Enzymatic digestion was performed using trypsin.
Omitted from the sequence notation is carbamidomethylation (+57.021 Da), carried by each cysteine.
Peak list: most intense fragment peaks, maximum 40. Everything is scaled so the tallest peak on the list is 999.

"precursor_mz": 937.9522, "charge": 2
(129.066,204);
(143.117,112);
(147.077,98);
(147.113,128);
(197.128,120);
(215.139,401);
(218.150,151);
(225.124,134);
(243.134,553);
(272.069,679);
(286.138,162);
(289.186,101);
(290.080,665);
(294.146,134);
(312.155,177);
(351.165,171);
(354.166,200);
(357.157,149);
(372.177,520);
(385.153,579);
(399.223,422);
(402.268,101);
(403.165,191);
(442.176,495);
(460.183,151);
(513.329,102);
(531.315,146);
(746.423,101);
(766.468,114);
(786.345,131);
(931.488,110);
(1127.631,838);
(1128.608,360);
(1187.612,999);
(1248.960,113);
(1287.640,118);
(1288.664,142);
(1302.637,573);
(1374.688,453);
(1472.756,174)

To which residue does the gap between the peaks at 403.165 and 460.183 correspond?
Peak-to-peak difference 57.018; matches glycine (G), residue mass 57.021.

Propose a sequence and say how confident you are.
1) ECLGIDPSNNMLELAAK: 99%

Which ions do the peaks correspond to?
147.113 y1 | 215.139 int LE-CO | 218.150 y2 | 225.124 int LE-H2O | 243.134 int LE | 272.069 b2-H2O | 286.138 int GID | 289.186 y3 | 290.080 b2 | 385.153 b3-H2O | 399.223 int LGID | 402.268 y4 | 403.165 b3 | 442.176 b4-H2O | 460.183 b4 | 531.315 y5 | 1187.612 y11 | 1302.637 y12 | 1472.756 y14

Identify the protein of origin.
Demethylmenaquinone methyltransferase (menG, A0ABD6QY34, Helicobacter pylori), residues 85 to 101 (other genes whose proteins hold it: 1).